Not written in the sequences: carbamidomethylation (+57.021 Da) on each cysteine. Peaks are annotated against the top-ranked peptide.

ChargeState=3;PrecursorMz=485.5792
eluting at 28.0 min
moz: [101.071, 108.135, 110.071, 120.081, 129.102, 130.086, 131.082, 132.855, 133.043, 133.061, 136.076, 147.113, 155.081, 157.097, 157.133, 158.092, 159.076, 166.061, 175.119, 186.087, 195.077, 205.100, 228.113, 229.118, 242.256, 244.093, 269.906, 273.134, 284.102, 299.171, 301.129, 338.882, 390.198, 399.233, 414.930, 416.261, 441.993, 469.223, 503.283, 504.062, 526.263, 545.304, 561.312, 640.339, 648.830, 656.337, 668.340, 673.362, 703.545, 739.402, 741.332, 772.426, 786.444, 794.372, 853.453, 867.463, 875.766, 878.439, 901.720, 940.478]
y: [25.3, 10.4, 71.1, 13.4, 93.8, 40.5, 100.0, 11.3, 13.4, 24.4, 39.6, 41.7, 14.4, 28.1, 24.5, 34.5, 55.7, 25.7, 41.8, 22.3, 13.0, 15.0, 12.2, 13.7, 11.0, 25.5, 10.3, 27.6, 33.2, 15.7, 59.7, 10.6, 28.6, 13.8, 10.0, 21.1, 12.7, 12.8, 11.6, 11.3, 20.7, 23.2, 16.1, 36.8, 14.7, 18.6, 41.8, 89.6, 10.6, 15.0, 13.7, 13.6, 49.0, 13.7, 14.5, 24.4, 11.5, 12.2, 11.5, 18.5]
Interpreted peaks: 101.071 is Imm-Q, 110.071 is Imm-H, 129.102 is y1-H2O+, 130.086 is y1-NH3+, 131.082 is a2+, 147.113 is y1+, 159.076 is b2+, 390.198 is y3+, 503.283 is y4+, 526.263 is y9-NH3++, 640.339 is y5+, 648.830 is y11++, 739.402 is y6+, 853.453 is y7+, 940.478 is y8+
Hits:
  SALDQSNVHLNEK: confident
PTMs: none; Error: -0.2 ppm; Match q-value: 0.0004; Precursor neutral mass: 1453.716 Da; Peptide ends: one end was not made by the enzyme; Order not fixed by the main ion series: S1-A2, L3-Q5, N11-E12

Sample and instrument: Sample origin: Sparus aurata. Conditions of this sample: material: skin mucus; treatment: hypoxia. The enzyme used for digestion was trypsin. The peptides were measured on Q Exactive.